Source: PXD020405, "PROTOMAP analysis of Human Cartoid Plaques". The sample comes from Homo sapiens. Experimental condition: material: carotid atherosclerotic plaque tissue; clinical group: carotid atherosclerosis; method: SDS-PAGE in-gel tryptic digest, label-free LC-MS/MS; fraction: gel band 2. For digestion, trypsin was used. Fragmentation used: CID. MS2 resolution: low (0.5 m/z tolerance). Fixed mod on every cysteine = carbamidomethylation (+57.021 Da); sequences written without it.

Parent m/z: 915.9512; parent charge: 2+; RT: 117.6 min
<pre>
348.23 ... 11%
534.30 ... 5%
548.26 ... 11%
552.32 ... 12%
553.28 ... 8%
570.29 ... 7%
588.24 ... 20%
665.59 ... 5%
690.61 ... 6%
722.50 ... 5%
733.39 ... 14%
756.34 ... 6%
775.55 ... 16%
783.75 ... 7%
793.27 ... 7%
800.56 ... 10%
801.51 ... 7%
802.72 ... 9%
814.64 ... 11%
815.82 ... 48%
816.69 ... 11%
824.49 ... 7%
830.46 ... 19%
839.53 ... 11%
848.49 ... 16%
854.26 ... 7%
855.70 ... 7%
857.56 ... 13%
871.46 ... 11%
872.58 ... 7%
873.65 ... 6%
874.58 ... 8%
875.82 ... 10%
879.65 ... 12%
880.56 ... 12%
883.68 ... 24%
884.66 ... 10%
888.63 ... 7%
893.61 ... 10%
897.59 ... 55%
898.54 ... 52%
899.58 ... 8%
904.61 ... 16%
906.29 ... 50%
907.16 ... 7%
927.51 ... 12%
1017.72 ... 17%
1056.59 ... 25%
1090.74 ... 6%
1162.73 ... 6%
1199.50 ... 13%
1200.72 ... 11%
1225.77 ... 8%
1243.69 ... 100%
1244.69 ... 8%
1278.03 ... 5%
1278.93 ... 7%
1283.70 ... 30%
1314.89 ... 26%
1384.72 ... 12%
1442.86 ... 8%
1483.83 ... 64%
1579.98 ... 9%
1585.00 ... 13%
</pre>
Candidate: ASTEQAPELENLTVTEV - 0.99
Modifications: none; Molecular formula: C77H127N19O32; Calculated monoisotopic mass: 1829.8895 Da; Mass error: -0.9 ppm; Explained intensity: 40%; Cleavages seen: 10 of 16; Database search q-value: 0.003; Protein: Tenascin (TNC, P24821); Protein positions: 1069-1085; Organism: Homo sapiens; Observed mass: 1829.888 Da; Termini: one end was not made by the enzyme; Stretches of unproven order: A1-E4, P7-E8, N11-L12, E16-V17
Labelled peaks:
<pre>
348.23 ... 11% y3
534.30 ... 5% ?
548.26 ... 11% y5
552.32 ... 12% ?
553.28 ... 8% ?
570.29 ... 7% b6-H2O
588.24 ... 20% b6
665.59 ... 5% ?
690.61 ... 6% ?
722.50 ... 5% ?
733.39 ... 14% ?
756.34 ... 6% ?
775.55 ... 16% y7
783.75 ... 7% ?
793.27 ... 7% ?
800.56 ... 10% ?
801.51 ... 7% ?
802.72 ... 9% ?
814.64 ... 11% ?
815.82 ... 48% ?
816.69 ... 11% ?
824.49 ... 7% ?
830.46 ... 19% ?
839.53 ... 11% ?
848.49 ... 16% ?
854.26 ... 7% ?
855.70 ... 7% ?
857.56 ... 13% ?
871.46 ... 11% ?
872.58 ... 7% ?
873.65 ... 6% ?
874.58 ... 8% ?
875.82 ... 10% ?
879.65 ... 12% ?
880.56 ... 12% ?
883.68 ... 24% ?
884.66 ... 10% ?
888.63 ... 7% ?
893.61 ... 10% ?
897.59 ... 55% ?
898.54 ... 52% ?
899.58 ... 8% ?
904.61 ... 16% y8
906.29 ... 50% ?
907.16 ... 7% ?
927.51 ... 12% b9
1017.72 ... 17% y9
1056.59 ... 25% b10
1090.74 ... 6% ?
1162.73 ... 6% ?
1199.50 ... 13% ?
1200.72 ... 11% ?
1225.77 ... 8% y11-H2O
1243.69 ... 100% y11
1244.69 ... 8% y11 iso1
1278.03 ... 5% ?
1278.93 ... 7% ?
1283.70 ... 30% b12
1314.89 ... 26% y12
1384.72 ... 12% b13
1442.86 ... 8% y13
1483.83 ... 64% b14
1579.98 ... 9% ?
1585.00 ... 13% b15
</pre>